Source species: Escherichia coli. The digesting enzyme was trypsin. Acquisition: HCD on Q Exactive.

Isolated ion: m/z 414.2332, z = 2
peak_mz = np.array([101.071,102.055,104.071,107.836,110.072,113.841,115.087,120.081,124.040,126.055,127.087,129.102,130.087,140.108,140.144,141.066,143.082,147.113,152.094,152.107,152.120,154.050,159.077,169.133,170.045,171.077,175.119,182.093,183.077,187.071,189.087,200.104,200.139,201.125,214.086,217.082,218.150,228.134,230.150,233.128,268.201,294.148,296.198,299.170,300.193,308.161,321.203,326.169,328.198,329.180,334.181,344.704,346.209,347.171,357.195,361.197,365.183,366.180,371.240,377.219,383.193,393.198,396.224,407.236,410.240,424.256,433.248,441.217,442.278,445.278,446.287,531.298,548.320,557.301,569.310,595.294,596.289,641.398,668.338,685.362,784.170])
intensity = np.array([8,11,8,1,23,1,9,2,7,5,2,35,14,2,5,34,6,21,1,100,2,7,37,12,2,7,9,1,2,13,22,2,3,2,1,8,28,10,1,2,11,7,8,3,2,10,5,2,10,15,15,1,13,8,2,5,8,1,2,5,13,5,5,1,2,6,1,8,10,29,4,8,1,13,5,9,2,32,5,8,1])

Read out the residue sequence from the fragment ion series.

The neutral mass calculated from the precursor m/z 414.2332 and charge 2+ is 826.452 Da.

From a start of water plus a proton (19.018), the y ions read from the C-terminal end:
y1 147.113: +128.095 = K
y2 218.150: +71.037 = A
y3 346.209: +128.059 = Q
y4 445.278: +99.069 = V
y(n) 641.398: +196.120 = a gap, perhaps P + V
Interval from the last y ion to the full peptide (MH+): 186.06 = a gap, perhaps W, or A + D, or E + G

b series, N-terminal residue first, counted from a proton (1.007):
b(n) 187.071: +186.064 = a gap, perhaps W, or A + D, or E + G
b(n) 383.193: +196.122 = a gap, perhaps P + V

From these steps alone: [186.064 Da][196.122 Da]VQAK.

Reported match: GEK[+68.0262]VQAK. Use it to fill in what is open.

The gap of 186.064 is GE, calculated 186.064.
The gap of 196.122 is K[+68.0262], calculated 196.121.
Total: 826.455 Da calculated, 826.452 Da from the precursor.

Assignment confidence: 99%
What each peak is: imm. Q (101.071) | imm. E (102.055) | y(1)-H2O+ (129.102) | y(1)-NH3+ (130.087) | y(1)+ (147.113) | a(2)+ (159.077) | b(2)+ (187.071) | y(2)-H2O+ (200.139) | y(2)-NH3+ (201.125) | y(2)+ (218.150) | int. VQA (299.170) | y(5)++ (321.203) | y(3)-H2O+ (328.198) | y(3)-NH3+ (329.180) | y(3)+ (346.209) | b(3)-H2O+ (365.183) | b(3)+ (383.193) | int. K[+68.0262]VQ (424.256) | y(4)+ (445.278) | y(5)+ (641.398)